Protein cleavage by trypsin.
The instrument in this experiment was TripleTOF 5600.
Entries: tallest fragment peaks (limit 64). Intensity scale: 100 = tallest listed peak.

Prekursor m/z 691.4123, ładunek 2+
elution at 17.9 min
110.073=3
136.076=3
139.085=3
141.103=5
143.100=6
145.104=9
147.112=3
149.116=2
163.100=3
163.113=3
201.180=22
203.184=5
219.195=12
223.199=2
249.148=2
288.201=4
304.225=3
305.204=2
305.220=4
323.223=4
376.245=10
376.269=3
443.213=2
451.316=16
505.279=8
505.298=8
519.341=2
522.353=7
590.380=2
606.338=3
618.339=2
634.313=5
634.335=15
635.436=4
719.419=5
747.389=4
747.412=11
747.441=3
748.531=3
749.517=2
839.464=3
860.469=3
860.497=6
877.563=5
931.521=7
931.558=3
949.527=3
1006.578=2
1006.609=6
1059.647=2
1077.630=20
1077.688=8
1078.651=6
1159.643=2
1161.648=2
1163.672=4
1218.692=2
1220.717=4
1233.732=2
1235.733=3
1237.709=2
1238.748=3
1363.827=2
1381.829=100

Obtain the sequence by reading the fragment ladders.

A precursor at m/z 691.4123 with charge 2+ means a neutral mass of 1380.810 Da.

The y-ion series, read from the C-terminus, with a start of 19.018 (water plus a proton):
y1 451.316: +432.298 = K(+304.21)
y2 522.353: +71.037 = A
y3 635.436: +113.083 = L/I
y4 748.531: +113.095 = L/I
y5 877.563: +129.032 = E
y6 1006.609: +129.046 = E
Going from the last y ion to the whole peptide (MH+): 375.21 = A with the terminal +304.21

Beginning at a proton (1.007), read the b ions from the N-terminus:
b1 376.245: +375.238 = A with the terminal +304.21
b2 505.298: +129.053 = E
b3 634.335: +129.037 = E
b4 747.412: +113.077 = L/I
b5 860.497: +113.085 = L/I
The whole peptide (MH+ - H2O) lies 503.31 above the last b ion, matching an open gap

The assignment is (itraq8)-AEEILAK(itraq8), and calculation gives its mass as 1380.844 Da. Caveat: nothing in these steps tells L from I.

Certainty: highly likely
Peak labels: b1 376.245 | y1 451.316 | b2 505.298 | y2 522.353 | a3 606.338 | b3 634.335 | y3 635.436 | a4 719.419 | b4 747.412 | y4 748.531 | b5 860.497 | y5 877.563 | b6 931.558 | y6 1006.609